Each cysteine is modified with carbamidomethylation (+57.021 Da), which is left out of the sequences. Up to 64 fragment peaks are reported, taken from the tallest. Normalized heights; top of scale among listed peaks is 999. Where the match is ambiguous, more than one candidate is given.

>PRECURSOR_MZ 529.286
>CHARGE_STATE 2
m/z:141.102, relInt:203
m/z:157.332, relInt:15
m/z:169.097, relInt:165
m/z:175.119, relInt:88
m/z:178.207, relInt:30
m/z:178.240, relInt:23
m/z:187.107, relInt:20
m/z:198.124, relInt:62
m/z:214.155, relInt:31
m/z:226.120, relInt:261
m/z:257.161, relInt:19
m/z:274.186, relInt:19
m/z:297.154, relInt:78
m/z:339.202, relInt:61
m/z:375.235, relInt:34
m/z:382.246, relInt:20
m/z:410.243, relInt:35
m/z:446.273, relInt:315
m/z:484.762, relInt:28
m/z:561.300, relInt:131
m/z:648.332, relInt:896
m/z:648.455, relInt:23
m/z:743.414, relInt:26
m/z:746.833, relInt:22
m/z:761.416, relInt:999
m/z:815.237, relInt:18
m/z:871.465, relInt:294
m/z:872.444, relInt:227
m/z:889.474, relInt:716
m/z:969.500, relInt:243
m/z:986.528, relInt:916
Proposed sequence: APQLSDATVR [0.99]
Modified residues: none
Formula: C44H76N14O16
Bond coverage: 9 of 9
Protein's organism: Trichoplusia ni
Fragment matches: 761.416 is y7, 986.528 is y9, 648.332 is y6, 889.474 is y8, 446.273 is y4, 871.465 is y8-H2O, 226.120 is int PQ, 969.500 is y9-NH3, 872.444 is y8-NH3, 141.102 is a2, 169.097 is b2, 561.300 is y5, 175.119 is y1, 297.154 is b3, 198.124 is int PQ-CO, 339.202 is int PQL, 410.243 is b4, 375.235 is y3, 484.762 is y9-H2O 2+, 382.246 is a4, 274.186 is y2, 257.161 is y2-NH3

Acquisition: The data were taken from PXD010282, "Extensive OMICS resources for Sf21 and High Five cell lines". The study covers Spodoptera frugiperda and Trichoplusia ni. Experimental condition: strain: High Five; material: cells; extract: tryptic peptides, high pH reversed-phase prefractionated; method: MaxQuant Andromeda peak list, HCD FTMS. Digest: trypsin. Fragment peaks have been charge-reduced to 1+ wherever their charge could be determined.